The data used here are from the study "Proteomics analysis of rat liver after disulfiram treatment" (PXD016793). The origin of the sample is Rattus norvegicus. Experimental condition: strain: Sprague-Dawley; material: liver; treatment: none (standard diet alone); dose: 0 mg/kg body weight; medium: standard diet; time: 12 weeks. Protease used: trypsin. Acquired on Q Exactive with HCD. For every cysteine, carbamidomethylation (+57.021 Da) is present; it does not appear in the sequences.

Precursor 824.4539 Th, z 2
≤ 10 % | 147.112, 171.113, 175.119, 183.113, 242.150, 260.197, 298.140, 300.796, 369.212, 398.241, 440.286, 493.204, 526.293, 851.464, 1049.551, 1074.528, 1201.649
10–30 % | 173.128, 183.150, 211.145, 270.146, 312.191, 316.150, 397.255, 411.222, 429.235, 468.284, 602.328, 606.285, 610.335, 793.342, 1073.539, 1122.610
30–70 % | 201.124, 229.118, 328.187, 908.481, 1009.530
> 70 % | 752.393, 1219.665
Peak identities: 147.112 (y1), 260.197 (y2), 397.255 (y3), 752.393 (y6), 851.464 (y7), 908.481 (y8), 1009.530 (y9), 1219.665 (y11), 610.335 (y11++), 229.118 (b2), 328.187 (b3), 429.235 (b4), 526.293 (b5), 1122.610 (b11), 1201.649 (y11-H2O), 411.222 (b4-H2O), 201.124 (a2), 183.150 (internal PL-CO), 211.145 (internal PL), 298.140 (internal DVT-H2O), 312.191 (internal TPL), 316.150 (internal DVT), 369.212 (internal PLTG), 468.284 (internal PLTGV), 493.204 (internal PEEH), 606.285 (internal PEEHI)
ID: LDVTPLTGVPEEHIK (confident)
Mods: none | Chemical formula: C74H122N18O24 | Error: +3.2 ppm | Bond coverage: 12 of 14 | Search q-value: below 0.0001 | Source protein: NADH dehydrogenase [ubiquinone] iron-sulfur protein 4, mitochondrial (Ndufs4, Q5XIF3) | Taxon: Rattus norvegicus